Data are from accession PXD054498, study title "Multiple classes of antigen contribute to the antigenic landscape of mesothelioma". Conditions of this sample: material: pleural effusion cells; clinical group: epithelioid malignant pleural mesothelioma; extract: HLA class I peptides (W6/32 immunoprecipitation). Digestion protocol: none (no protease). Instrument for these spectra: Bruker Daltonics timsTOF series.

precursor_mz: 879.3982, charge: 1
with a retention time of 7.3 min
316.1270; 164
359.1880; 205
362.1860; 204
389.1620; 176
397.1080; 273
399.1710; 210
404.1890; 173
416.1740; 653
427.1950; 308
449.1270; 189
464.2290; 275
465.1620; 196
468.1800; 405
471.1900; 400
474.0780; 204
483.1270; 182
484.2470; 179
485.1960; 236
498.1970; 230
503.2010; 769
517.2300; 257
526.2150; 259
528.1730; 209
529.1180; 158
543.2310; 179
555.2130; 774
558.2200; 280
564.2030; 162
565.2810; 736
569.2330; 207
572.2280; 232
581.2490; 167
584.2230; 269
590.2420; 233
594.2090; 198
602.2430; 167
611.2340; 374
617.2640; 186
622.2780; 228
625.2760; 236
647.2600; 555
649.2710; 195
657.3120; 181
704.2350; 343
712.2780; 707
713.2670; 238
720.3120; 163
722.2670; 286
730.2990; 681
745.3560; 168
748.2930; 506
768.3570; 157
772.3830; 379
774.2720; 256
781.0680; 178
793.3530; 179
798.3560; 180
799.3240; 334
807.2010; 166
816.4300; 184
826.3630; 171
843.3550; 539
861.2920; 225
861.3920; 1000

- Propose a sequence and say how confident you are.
  GEQTSSGTL, probability 99%

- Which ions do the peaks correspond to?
  464.2290 = y5, 565.2810 = y6, 416.1740 = b4, 503.2010 = b5, 590.2420 = b6, 647.2600 = b7, 748.2930 = b8, 359.1880 = y4-H2O, 485.1960 = b5-H2O, 572.2280 = b6-H2O, 730.2990 = b8-H2O, 720.3120 = a8, 861.3920 = parent-H2O